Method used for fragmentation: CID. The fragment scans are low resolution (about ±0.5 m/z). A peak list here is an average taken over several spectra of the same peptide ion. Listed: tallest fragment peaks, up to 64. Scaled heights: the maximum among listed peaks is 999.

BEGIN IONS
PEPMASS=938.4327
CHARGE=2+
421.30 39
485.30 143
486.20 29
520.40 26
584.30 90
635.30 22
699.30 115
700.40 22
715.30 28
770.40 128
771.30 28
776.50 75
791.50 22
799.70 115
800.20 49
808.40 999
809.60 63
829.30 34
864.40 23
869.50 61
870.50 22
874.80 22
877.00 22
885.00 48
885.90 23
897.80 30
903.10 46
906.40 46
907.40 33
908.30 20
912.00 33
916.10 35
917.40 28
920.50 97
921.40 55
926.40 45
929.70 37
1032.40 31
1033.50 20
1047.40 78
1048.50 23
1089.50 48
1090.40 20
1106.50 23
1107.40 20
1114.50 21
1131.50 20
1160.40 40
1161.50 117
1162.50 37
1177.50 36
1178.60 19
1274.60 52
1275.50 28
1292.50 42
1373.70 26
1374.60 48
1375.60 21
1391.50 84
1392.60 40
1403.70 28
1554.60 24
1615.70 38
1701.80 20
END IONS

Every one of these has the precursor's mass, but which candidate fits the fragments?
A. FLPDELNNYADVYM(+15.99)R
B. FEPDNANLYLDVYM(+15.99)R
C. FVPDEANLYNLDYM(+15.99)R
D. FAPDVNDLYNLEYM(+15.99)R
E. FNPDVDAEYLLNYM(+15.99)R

Answer: A, FLPDELNNYADVYM(+15.99)R. Tally of matched b and y ions: 19 for A, 10 for B, 5 for C, 6 for D and 5 for E.

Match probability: 99%
Matched peaks: y3 at 485.30, y3 iso1 at 486.20, y4 or b5-H2O at 584.30, y5 at 699.30, y5 iso1 at 700.40, b6 at 715.30, y6 at 770.40, y6 iso1 at 771.30, y13^2 at 808.40, b7 at 829.30, b8-NH3 at 926.40, y8 at 1047.40, y8 iso1 at 1048.50, b9-NH3 at 1089.50, b9-NH3 iso1 at 1090.40, b9 at 1106.50, b9 iso1 at 1107.40, y9 at 1161.50, y9 iso1 at 1162.50, b10 at 1177.50, b10 iso1 at 1178.60, b11 at 1292.50, b12-H2O at 1373.70, b12-NH3 at 1374.60, b12-NH3 iso1 at 1375.60, b12 at 1391.50, b12 iso1 at 1392.60, y11 at 1403.70, b13 at 1554.60, y13 at 1615.70, b14 at 1701.80